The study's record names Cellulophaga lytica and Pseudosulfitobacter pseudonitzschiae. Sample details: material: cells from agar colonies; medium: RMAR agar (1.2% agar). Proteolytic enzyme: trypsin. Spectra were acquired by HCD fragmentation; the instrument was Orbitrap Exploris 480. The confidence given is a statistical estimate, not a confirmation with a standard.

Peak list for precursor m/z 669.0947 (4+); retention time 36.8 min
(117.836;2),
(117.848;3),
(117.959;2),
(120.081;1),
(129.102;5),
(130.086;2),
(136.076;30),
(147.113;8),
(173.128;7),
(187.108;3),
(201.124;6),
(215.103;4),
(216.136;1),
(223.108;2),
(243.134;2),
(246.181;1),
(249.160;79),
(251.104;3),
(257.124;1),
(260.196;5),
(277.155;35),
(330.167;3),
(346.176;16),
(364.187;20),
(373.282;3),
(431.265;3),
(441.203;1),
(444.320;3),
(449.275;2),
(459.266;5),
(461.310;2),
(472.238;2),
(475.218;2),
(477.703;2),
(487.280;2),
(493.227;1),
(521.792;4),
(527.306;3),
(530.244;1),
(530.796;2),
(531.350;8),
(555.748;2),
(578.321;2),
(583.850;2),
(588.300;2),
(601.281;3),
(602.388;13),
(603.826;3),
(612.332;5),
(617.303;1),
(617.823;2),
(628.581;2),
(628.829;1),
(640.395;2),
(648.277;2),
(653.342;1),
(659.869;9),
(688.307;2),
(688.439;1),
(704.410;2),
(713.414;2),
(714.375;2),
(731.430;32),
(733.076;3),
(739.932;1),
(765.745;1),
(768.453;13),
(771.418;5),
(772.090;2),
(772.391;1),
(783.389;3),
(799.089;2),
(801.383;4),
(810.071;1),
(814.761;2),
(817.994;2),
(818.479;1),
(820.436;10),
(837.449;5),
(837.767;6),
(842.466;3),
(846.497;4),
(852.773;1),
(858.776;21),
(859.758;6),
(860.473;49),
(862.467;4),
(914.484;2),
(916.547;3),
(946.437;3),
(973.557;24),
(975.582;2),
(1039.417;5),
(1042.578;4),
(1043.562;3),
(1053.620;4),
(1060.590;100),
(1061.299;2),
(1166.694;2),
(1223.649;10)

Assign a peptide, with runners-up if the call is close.
VDM(ox)DSRDFGVGAQILHDLNISKVK 0.90

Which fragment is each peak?
120.081 is immonium F; 129.102 is y1-H2O; 130.086 is y1-NH3; 147.113 is y1; 187.108 is a2; 215.103 is b2; 246.181 is y2; 461.310 is y4; 527.306 is y9^2; 583.850 is y10^2; 640.395 is y11^2; 688.439 is y6; 704.410 is y12^2; 731.430 is y13-NH3^2; 733.076 is y20^3; 739.932 is y13^2; 768.453 is y14^2; 771.418 is y21^3; 810.071 is b22^3; 817.994 is y15^2; 820.436 is y22^3; 846.497 is y16^2; 858.776 is y23^3; 916.547 is y8; 1039.417 is b9; 1053.620 is y9; 1166.694 is y10
Probably co-isolated: LYSLEEASALIK (2+, m/z 668.87): 260.196 is y2; 277.155 is b2; 364.187 is b3; 373.282 is y3; 444.320 is y4; 531.350 is y5; 602.388 is y6; 860.473 is y8; 973.557 is y9; 1060.590 is y10; 1223.649 is y11